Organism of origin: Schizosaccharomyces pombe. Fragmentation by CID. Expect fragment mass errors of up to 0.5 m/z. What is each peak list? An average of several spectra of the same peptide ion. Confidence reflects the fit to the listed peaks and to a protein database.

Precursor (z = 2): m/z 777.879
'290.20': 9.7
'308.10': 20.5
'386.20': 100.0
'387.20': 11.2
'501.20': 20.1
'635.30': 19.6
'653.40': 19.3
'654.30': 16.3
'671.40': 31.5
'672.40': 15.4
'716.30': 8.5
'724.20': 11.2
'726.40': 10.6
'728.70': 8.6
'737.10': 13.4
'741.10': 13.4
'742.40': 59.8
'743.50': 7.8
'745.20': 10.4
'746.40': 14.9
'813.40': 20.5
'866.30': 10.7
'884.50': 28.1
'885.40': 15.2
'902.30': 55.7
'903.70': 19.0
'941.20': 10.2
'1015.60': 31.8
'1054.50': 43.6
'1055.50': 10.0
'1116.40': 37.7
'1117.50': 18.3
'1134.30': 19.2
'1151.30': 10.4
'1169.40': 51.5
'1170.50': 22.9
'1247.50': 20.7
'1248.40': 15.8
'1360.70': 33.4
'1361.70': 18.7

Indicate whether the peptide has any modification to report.
Yes. Mods: carbamidomethylation on C7.

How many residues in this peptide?
Residue count: 14.

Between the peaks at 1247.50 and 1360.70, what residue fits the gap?
With a residue mass of 113.08, leucine or isoleucine (L/I) matches the gap of 113.20.

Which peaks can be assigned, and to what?
386.20: y(3)
501.20: y(4)
671.40: y(6)
742.40: y(7)
902.30: y(8)
1015.60: y(9)
1116.40: y(10)
1247.50: y(11)
1360.70: y(12)
308.10: b(3)
653.40: b(6)
813.40: b(7)
884.50: b(8)
941.20: b(9)
1054.50: b(10)
1169.40: b(11)
290.20: b(3)-H2O
635.30: b(6)-H2O
866.30: b(8)-H2O
387.20: y(3) iso1
672.40: y(6) iso1
743.50: y(7) iso1
885.40: b(8) iso1
1055.50: b(10) iso1
1117.50: y(10) iso1
1170.50: b(11) iso1
1248.40: y(11) iso1
1361.70: y(12) iso1

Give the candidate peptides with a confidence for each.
{"GHLMTLC[+57.0215]AGLDPNR": 0.99}

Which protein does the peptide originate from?
NAD-dependent malic enzyme (mae2, P40375), residues 178 to 191.

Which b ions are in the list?
b3, b6, b7, b8, b9, b10 and b11.

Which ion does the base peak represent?
Peak at m/z 386.20, assigned y(3): the last 3 residues (PNR), charge 1+.

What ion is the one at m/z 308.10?
What appears at m/z 308.10 is b(3), namely the first 3 residues (GHL), charge 1+.